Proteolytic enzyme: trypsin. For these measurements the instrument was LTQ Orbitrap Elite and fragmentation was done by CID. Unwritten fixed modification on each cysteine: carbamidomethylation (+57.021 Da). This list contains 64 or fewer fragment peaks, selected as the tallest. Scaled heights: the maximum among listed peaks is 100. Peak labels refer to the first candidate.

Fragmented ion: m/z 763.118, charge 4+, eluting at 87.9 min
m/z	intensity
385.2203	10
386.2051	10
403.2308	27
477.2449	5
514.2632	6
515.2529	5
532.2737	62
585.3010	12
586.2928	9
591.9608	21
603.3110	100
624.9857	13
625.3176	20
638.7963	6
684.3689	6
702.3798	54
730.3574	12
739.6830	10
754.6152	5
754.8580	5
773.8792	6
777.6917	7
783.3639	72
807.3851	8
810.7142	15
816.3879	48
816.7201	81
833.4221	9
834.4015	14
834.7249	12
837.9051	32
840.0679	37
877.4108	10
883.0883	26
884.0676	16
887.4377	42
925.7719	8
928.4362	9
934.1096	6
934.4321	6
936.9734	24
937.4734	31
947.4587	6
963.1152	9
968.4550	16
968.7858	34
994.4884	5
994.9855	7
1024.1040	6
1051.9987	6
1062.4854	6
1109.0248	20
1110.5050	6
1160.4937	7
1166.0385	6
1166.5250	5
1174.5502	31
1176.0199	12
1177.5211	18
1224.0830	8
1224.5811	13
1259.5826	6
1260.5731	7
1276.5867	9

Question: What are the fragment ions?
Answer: 603.3110: y5+, 816.7201: b22+++ isotope, 783.3639: b21+++, 532.2737: y4+, 702.3798: y6+, 816.3879: b22+++, 887.4377: b16++, 840.0679: b23+++, 968.7858: b26+++ isotope, 837.9051: b15++, 1174.5502: b21++, 937.4734: b17++ isotope, 403.2308: y3+, 883.0883: b24+++, 936.9734: b17++, 591.9608: b16+++, 1109.0248: b20++, 625.3176: b17+++ isotope, 1177.5211: y10+, 968.4550: b26+++, 1224.5811: b22++ isotope, 624.9857: b17+++, 585.3010: y5-H2O+, 730.3574: b13++, 386.2051: y3-NH3+, 385.2203: y3-H2O+, 739.6830: b20+++, 877.4108: b8+, 833.4221: y7+, 1276.5867: y11+, 925.7719: b25+++, 1224.0830: b22++, 994.9855: b18++ isotope, 1160.4937: y10-NH3+, 638.7963: y11++, 1259.5826: b23++, 514.2632: y4-H2O+, 1051.9987: b19++, 947.4587: y8+, 1166.0385: b21-NH3++, 1062.4854: y9+, 684.3689: y6-H2O+, 773.8792: b14++, 994.4884: b18++, 477.2449: b4+, 515.2529: y4-NH3+

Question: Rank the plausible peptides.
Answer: HLPEPESSKPEDLSQVVDDNMVAEQQK (prob. 99%)